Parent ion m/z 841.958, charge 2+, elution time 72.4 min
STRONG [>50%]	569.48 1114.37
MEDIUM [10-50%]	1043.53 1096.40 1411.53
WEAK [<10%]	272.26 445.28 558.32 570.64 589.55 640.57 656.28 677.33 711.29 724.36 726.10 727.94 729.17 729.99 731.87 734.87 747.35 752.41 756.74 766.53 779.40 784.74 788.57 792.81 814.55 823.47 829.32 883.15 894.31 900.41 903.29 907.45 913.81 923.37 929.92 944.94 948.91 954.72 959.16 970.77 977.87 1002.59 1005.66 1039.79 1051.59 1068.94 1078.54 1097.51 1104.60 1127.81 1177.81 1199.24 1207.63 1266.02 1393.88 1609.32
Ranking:
1. SASAAEVISNLAPSIPR (75%)
Fragment matches: 272.26: y(2), 569.48: y(5), 570.64: y(5) 13C, 640.57: y(6), 1043.53: b(11), 1096.40: b(12)-H2O, 1114.37: b(12), 1393.88: b(15)-H2O, 1411.53: b(15)

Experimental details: The specimen is from Nephila pilipes. The digestion used trypsin. For these measurements the instrument was LTQ Orbitrap. Fragment masses are of low resolution, good to about 0.5 m/z.